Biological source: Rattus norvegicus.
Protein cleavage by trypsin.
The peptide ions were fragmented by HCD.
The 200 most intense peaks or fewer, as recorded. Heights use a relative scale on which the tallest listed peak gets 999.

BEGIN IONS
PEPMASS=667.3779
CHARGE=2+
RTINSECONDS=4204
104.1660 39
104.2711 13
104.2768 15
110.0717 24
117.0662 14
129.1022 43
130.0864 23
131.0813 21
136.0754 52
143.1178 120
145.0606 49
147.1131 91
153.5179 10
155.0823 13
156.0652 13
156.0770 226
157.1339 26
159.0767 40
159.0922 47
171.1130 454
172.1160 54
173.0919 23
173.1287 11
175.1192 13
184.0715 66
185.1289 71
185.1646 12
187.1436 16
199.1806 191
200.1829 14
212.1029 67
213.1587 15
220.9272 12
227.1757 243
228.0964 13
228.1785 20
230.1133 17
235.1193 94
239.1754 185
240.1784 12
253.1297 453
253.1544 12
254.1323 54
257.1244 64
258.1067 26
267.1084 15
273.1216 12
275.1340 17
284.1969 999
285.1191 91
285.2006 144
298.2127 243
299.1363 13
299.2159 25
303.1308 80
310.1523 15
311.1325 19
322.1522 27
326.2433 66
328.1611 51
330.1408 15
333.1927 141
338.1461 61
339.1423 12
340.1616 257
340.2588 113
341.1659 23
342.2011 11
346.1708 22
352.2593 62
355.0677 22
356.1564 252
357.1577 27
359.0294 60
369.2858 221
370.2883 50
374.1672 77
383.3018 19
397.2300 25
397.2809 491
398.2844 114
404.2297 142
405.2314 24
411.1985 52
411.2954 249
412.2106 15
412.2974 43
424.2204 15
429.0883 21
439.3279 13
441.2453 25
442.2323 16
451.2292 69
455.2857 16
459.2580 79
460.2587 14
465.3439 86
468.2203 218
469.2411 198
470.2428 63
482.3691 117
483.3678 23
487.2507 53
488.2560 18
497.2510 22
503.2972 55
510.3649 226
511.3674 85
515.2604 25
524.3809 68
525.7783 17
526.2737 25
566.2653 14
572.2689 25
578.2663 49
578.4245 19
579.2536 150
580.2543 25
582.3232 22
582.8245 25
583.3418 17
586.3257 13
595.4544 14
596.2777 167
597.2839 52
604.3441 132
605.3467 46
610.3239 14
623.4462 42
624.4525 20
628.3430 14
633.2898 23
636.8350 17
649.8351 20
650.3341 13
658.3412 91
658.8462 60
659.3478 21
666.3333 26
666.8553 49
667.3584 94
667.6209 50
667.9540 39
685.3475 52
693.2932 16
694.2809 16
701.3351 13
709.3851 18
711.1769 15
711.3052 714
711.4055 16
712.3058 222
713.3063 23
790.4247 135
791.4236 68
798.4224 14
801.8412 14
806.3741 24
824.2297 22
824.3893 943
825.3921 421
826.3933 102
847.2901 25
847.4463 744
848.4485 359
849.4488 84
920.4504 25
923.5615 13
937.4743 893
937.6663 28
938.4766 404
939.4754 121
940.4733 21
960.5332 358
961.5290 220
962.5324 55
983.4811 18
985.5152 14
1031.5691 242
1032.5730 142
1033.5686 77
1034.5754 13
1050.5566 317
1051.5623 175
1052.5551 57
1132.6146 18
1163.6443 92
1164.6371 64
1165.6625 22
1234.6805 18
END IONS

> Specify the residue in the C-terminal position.
Histidine [H].

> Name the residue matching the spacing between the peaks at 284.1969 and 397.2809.
Between the peaks lies a gap of 113.0840, matching leucine or isoleucine (L/I), for which the residue mass is 113.0841.

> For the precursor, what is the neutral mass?
The value is 1332.741 Da, the product of (m/z − 1.00728) and 2.

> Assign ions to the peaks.
y1 +H at 156.08; y2 +P at 253.13; y3 +S at 340.16; y4 +A at 411.20; y5 +G at 468.22; y6 +Q at 596.28; y7 +D at 711.31; y7++ at 356.16; y8 +L at 824.39; y9 +L at 937.47; y9++ at 469.24; y10 +L at 1050.56; y10++ at 525.78; y11 +L at 1163.64; y11++ at 582.32; y12 +A at 1234.68; b2 +VA at 171.11; b3 +L at 284.20; b4 +L at 397.28; b5 +L at 510.36; b6 +L at 623.45; b9 +DQG at 923.56; y2-H2O at 235.12; y3-H2O at 322.15; y6-H2O at 578.27; y6-NH3 at 579.25; y7-H2O at 693.29; y7-NH3 at 694.28; y8-H2O at 806.37; y9-NH3 at 920.45; a2 at 143.12; a4 at 369.29; a5 at 482.37; a6 at 595.45; int. AS-CO at 131.08; int. AL-CO at 157.13; int. AS at 159.08; int. AL at 185.13; int. LL-CO at 199.18; int. LL at 227.18; int. QGA at 257.12; int. ALL at 298.21; int. LLL at 340.26; int. LLD at 342.20; int. ALLL at 411.30; int. LLLD at 455.29; immonium H at 110.07; b2 M+1 at 172.12; int. LL-CO M+1 at 200.18; int. LL M+1 at 228.18; y2 M+1 at 254.13; b3 M+1 at 285.20; int. ALL M+1 at 299.22; y3 M+1 at 341.17; a4 M+1 at 370.29; b4 M+1 at 398.28; int. ALLL M+1 at 412.30; a5 M+1 at 483.37; b5 M+1 at 511.37; y6-NH3 M+1 at 580.25; y11++ M+1 at 582.82; y6 M+1 at 597.28; b6 M+1 at 624.45; y7 M+1 at 712.31; y7 M+2 at 713.31; y8 M+1 at 825.39; y8 M+2 at 826.39; y9 M+1 at 938.48; y9 M+2 at 939.48; y9 M+3 at 940.47; y10 M+1 at 1051.56

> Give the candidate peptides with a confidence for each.
VALLLLDQGASPH - confident